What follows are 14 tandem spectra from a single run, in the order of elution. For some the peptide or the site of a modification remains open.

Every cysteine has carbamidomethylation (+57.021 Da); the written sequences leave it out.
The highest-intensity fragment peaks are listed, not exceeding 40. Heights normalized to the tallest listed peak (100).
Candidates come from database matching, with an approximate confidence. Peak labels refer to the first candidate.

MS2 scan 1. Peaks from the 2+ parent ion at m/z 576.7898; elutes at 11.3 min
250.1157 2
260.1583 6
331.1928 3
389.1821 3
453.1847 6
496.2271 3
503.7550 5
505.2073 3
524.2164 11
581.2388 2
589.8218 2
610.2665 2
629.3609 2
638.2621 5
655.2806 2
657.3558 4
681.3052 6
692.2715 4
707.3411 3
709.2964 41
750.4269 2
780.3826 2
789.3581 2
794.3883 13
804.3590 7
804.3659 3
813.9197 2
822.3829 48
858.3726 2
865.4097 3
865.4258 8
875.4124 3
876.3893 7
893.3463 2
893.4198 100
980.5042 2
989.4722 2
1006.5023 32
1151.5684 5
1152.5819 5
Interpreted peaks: y2+ +IQ at 260.1583, y3+ +A at 331.1928, b7+ at 822.3829, b8+ +A at 893.4198, b9+ +I at 1006.5023, b9++ at 503.7550, b7-H2O+ at 804.3659, b8-H2O+ at 875.4124, b8-NH3+ at 876.3893, b9-NH3+ at 989.4722, a7+ at 794.3883, a8+ at 865.4258
Rank 1: KYSNNTNAIQ
Confidence: 30%
Observed mass: 1151.565 Da

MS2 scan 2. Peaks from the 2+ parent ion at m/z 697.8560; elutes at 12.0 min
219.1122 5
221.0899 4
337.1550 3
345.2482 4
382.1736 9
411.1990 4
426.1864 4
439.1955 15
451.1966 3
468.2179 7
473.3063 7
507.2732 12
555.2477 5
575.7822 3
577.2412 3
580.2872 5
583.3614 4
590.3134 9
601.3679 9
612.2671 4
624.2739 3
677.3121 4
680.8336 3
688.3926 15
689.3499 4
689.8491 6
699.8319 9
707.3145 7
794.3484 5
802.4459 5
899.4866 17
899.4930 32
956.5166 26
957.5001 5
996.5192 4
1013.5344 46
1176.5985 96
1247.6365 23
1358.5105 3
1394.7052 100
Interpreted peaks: -
Rank 1: unidentified
Observed mass: 1393.697 Da

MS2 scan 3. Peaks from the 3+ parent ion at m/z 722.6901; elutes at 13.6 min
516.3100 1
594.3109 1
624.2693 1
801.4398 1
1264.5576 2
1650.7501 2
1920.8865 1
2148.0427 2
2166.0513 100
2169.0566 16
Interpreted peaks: -
Rank 1: no confident match
Observed mass: 2165.048 Da

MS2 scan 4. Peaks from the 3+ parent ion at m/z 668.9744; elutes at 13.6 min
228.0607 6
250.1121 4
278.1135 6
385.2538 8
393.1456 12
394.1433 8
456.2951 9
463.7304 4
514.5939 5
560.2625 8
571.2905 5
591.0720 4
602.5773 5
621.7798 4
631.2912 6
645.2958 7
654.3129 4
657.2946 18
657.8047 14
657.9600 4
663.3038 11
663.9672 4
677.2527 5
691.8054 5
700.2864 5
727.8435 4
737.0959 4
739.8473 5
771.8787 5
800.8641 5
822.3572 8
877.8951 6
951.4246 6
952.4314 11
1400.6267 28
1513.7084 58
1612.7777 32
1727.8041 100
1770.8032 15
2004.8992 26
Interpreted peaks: -
Rank 1: no peptide assigned
Observed mass: 2003.901 Da

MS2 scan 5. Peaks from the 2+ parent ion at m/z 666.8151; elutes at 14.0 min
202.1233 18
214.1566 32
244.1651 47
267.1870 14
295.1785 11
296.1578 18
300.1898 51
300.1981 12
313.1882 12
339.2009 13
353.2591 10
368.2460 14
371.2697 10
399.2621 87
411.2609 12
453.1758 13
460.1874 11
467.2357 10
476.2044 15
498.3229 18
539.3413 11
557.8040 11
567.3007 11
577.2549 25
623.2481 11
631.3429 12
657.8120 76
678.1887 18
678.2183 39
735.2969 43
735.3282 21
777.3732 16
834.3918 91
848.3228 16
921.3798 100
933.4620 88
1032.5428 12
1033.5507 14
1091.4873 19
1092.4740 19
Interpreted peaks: y2+ +PK at 244.1651, y6+ at 735.2969, y7+ +W at 921.3798, y9+ +AV at 1091.4873, b3+ +QIA at 313.1882, b3-H2O+ at 295.1785, b3-NH3+ at 296.1578, a2+ at 214.1566, precursor-H2O++ at 657.8120
Rank 1: QIAVWNM(+15.99)DDPK
Confidence: 99%
Calculated mass: 1331.6180 Da | Intensity explained: 33% | Observed mass: 1331.616 Da

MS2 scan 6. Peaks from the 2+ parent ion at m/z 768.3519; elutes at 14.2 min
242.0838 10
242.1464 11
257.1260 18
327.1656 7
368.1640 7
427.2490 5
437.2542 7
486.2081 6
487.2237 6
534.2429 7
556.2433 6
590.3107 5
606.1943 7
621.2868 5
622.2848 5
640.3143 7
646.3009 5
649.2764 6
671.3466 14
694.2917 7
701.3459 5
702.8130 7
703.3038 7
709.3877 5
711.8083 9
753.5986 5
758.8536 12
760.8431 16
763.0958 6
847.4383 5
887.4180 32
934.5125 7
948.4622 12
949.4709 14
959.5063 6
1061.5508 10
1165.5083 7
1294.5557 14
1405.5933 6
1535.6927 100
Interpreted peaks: precursor+ at 1535.6927
Rank 1: HLSM(+15.99)DISMEAVMR
Confidence: 30%
Not ruled out: HLSMDISM(+15.99)EAVMR (15%); HLSMDISMEAVM(+15.99)R (10%)
The fragments leave the site open.
Observed mass: 1534.689 Da

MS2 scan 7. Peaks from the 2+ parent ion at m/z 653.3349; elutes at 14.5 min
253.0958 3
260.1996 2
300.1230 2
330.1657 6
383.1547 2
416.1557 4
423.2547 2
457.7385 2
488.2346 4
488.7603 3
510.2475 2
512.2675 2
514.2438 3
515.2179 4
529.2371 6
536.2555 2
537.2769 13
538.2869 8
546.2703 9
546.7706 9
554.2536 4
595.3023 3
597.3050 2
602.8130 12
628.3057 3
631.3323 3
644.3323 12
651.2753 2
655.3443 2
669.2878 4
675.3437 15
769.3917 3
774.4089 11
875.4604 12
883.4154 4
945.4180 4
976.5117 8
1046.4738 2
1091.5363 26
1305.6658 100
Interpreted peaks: y2+ +LK at 260.1996, y3+ +Y at 423.2547, y4+ +D at 538.2869, y5+ +H at 675.3437, y6+ +V at 774.4089, y7+ +T at 875.4604, y8+ +T at 976.5117, y8++ at 488.7603, y9+ +D at 1091.5363, y9++ at 546.2703, y10++ +L at 602.8130, b3+ +TLD at 330.1657, b6+ +TTV at 631.3323, b8+ +HD at 883.4154, b9+ +Y at 1046.4738, b5-H2O+ at 514.2438, precursor-H2O++ at 644.3323, precursor+ at 1305.6658, int. HDY at 416.1557, int. HDYL at 529.2371, y9++ M+1 at 546.7706
Rank 1: TLDTTVHDYLK
Confidence: 99%
Calculated mass: 1304.6612 Da | Intensity explained: 80% | Observed mass: 1304.655 Da

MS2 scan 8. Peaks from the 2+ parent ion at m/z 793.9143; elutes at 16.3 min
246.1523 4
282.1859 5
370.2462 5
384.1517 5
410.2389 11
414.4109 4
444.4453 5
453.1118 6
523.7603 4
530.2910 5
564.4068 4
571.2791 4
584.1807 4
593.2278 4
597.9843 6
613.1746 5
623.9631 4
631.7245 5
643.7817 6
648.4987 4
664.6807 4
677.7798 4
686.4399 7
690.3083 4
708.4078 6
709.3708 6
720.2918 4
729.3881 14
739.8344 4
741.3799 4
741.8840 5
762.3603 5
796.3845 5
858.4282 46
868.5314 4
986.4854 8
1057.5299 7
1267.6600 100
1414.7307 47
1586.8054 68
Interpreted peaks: -
Rank 1: none found
Observed mass: 1585.814 Da

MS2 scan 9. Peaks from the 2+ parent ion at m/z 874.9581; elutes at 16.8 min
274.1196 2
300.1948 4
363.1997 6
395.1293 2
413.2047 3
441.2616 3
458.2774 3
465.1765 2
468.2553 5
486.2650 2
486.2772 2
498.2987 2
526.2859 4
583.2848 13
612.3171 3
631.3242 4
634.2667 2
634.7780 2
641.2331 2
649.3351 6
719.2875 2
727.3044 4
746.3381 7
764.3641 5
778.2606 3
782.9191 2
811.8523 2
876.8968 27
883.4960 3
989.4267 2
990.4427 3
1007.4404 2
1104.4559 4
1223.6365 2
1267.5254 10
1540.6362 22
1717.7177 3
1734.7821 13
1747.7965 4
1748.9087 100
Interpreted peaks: -
Rank 1: no confident match
Observed mass: 1747.902 Da

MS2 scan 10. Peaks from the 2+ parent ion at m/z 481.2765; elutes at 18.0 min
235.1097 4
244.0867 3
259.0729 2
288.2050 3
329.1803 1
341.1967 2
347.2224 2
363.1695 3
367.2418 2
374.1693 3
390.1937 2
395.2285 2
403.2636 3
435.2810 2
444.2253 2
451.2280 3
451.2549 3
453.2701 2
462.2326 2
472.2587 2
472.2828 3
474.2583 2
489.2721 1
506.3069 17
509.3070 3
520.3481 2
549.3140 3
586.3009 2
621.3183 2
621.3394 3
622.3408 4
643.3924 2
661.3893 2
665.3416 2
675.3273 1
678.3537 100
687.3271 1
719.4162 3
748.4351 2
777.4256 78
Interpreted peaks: -
Rank 1: no peptide assigned
Observed mass: 960.538 Da

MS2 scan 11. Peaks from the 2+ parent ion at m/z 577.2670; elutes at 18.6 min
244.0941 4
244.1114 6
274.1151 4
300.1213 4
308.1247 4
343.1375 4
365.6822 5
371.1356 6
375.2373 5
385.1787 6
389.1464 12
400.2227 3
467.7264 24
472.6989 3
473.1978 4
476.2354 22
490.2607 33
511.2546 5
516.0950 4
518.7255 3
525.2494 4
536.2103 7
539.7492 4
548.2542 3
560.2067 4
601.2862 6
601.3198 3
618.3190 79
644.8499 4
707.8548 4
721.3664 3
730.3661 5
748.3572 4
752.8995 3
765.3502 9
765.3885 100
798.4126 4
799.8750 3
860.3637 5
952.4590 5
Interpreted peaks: -
Rank 1: not identified
Observed mass: 1152.519 Da

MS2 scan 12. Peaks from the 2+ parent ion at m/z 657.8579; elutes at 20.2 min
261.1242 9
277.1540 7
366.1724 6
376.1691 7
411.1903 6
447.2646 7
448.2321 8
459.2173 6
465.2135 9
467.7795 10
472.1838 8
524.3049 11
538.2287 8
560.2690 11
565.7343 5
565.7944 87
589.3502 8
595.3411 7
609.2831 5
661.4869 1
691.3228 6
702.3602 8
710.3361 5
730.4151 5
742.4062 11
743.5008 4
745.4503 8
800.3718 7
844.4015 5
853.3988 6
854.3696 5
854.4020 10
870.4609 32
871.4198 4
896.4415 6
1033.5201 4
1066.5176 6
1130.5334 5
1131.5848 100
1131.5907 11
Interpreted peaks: -
Rank 1: no peptide assigned
Observed mass: 1313.701 Da

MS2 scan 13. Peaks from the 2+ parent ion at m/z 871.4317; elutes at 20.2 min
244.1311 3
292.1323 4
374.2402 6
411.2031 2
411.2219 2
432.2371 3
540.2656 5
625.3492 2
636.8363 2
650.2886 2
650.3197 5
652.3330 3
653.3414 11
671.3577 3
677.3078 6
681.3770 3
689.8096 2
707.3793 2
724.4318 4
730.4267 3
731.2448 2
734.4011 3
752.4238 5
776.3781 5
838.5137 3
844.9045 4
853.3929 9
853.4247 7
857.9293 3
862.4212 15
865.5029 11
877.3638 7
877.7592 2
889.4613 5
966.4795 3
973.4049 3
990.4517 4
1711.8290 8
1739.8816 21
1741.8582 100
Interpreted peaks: -
Rank 1: no reliable match
Observed mass: 1740.849 Da

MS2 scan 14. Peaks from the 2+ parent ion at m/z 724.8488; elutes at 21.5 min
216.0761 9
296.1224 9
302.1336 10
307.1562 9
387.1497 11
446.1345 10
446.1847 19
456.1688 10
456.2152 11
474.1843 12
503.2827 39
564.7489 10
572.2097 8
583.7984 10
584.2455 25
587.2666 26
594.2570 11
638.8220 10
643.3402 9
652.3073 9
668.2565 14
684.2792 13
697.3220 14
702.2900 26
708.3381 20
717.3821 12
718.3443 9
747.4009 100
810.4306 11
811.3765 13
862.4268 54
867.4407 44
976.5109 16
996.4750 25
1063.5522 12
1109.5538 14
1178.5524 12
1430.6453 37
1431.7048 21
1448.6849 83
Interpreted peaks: -
Rank 1: not identified
Observed mass: 1447.683 Da

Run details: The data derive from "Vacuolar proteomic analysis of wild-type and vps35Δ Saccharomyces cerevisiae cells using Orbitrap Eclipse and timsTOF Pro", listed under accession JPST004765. Species sampled: Saccharomyces cerevisiae. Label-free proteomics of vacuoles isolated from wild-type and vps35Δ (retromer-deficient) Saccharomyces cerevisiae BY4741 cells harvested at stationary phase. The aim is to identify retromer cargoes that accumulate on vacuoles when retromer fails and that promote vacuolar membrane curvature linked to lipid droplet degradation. Digestion was done with trypsin.